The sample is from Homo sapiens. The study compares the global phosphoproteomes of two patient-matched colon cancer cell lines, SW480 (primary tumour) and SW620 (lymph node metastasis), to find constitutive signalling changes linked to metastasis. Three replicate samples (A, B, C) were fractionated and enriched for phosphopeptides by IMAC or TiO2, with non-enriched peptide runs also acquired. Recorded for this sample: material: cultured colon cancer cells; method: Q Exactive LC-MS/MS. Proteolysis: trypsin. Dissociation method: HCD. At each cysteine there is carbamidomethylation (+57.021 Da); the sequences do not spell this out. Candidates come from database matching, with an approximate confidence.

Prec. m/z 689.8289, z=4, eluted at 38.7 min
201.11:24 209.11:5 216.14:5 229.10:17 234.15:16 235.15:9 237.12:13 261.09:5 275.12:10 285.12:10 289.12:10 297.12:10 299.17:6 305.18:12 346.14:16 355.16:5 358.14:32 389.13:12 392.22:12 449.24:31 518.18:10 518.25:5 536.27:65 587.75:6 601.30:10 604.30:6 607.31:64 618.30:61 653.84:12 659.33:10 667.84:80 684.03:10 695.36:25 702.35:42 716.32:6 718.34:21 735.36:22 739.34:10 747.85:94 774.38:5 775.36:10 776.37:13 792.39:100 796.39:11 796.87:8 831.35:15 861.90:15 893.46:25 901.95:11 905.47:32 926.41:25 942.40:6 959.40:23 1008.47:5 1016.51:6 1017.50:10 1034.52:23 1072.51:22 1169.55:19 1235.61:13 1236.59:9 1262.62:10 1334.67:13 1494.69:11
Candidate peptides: {"KKKQEDGEEYVCPMELGQASGSASK": "secure"}
Calculated mass: 2755.2793 Da; Error: +2.6 ppm; From protein: Liprin-beta-1 (PPFIBP1, Q86W92)
Fragment assignments: 201.11: int PM-CO, 216.14: y2-H2O, 229.10: int PM, 234.15: y2, 261.09: int ME, 299.17: int LGQ, 305.18: y3, 358.14: int PME, 389.13: int CPM, 392.22: y4, 449.24: y5, 518.18: int CPME, 518.25: y6-H2O, 536.27: y6, 607.31: y7, 618.30: b10^2, 659.33: b11-NH3^2, 667.84: b11^2, 718.34: y8-NH3, 735.36: y8, 739.34: b12-NH3^2, 747.85: b12^2, 774.38: y9-H2O, 775.36: y9-NH3, 792.39: y9, 861.90: b14^2, 905.47: y10, 926.41: b15^2, 1016.51: y11-H2O, 1017.50: y11-NH3, 1034.52: y11, 1235.61: b10, 1262.62: y13, 1334.67: b11, 1494.69: b12